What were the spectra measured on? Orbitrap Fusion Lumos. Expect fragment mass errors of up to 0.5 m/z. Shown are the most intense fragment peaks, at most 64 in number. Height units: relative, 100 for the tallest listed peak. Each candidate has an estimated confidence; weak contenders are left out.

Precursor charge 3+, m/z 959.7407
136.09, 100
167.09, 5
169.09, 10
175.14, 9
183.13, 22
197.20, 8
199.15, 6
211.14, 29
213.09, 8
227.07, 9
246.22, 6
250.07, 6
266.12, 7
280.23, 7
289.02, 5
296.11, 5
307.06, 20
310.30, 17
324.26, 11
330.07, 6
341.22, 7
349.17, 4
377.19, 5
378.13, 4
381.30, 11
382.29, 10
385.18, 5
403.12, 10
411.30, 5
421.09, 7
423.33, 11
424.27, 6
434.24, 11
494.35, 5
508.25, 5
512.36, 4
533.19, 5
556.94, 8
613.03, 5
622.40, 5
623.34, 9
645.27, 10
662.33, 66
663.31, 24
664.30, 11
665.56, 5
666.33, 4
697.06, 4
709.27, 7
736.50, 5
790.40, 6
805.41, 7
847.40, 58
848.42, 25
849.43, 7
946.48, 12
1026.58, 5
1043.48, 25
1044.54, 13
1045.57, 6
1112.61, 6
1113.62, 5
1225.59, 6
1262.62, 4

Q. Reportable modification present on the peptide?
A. Yes. Modification(s): phosphorylation on S8, phosphorylation on S12 and phosphorylation on S15.

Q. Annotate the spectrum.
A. 175.14 [y(1)], 246.22 [y(2)], 377.19 [y(3)], 434.24 [y(4)], 662.33 [y(6)], 790.40 [y(7)], 847.40 [y(8)], 946.48 [y(9)], 1043.48 [y(10)], 211.14 [b(2)], 324.26 [b(3)], 423.33 [b(4)], 494.35 [b(5)], 622.40 [b(6)], 736.50 [b(7)], 645.27 [y(6)-NH3], 1026.58 [y(10)-NH3], 1112.61 [y(11)-H3PO4], 556.94 [y(11)-H3PO4++], 1225.59 [y(12)-H3PO4], 805.41 [b(8)-H3PO4], 183.13 [a(2)], 1262.62 [a(11)], 663.31 [y(6) isotope], 848.42 [y(8) isotope], 1113.62 [y(11)-H3PO4 isotope]

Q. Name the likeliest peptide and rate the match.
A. IPIVAQNS[Phospho]EEES[Phospho]PLS[Phospho]PVGQPMGMAR (99%)